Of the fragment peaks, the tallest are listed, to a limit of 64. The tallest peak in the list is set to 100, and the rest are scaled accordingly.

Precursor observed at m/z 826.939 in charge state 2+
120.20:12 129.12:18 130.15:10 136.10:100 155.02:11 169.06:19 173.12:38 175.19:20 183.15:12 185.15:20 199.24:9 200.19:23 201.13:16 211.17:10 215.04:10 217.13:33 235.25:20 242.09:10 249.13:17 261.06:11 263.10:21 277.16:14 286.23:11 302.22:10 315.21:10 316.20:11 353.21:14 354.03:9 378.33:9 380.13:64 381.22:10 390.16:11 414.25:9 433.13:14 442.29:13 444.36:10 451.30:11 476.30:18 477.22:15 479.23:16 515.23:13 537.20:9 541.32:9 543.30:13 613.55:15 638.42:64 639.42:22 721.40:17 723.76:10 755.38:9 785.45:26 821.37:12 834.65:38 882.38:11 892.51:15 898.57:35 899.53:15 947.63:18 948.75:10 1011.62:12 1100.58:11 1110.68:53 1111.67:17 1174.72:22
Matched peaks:
m/z 173.12: y2 +PG
m/z 286.23: y3 +L
m/z 442.29: y4 +R
m/z 541.32: y5 +V
m/z 638.42: y6 +P
m/z 785.45: y7 +M[+15.9949]
m/z 898.57: y8 +L
m/z 1011.62: y9 +L
m/z 1174.72: y10 +Y
m/z 217.13: b2 +TD
m/z 380.13: b3 +Y
m/z 479.23: b4 +V
m/z 755.38: b6 +YL
m/z 155.02: y2-H2O
m/z 451.30: a4
m/z 136.10: imm. Y
m/z 381.22: b3 isotope
m/z 639.42: y6 isotope
m/z 899.53: y8 isotope
Top hit: TDYVYLLM[+15.9949]PVRLPG
Estimated probability: 0.99
Runners-up: n/a
Mods: oxidation on M8
Calculated mass: 1651.8644 Da
Share of listed intensity explained: 44%
Bonds covered: 11 of 13
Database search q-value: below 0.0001
Protein's organism: Mycolicibacterium smegmatis
Observed mass: 1651.863 Da
Residues the ladder does not order: T1-D2, P13-G14

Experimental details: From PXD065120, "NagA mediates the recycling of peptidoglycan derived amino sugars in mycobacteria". Biological source: Mycolicibacterium smegmatis. Conditions of this sample: material: whole cells; medium: Middlebrook 7H9; time: mid-exponential phase (OD600 0.8); genotype: wild type. Cleavage enzyme: trypsin. Tandem mass spectra were obtained on Orbitrap Fusion. Low-resolution MS/MS; allow 0.5 m/z on fragment masses.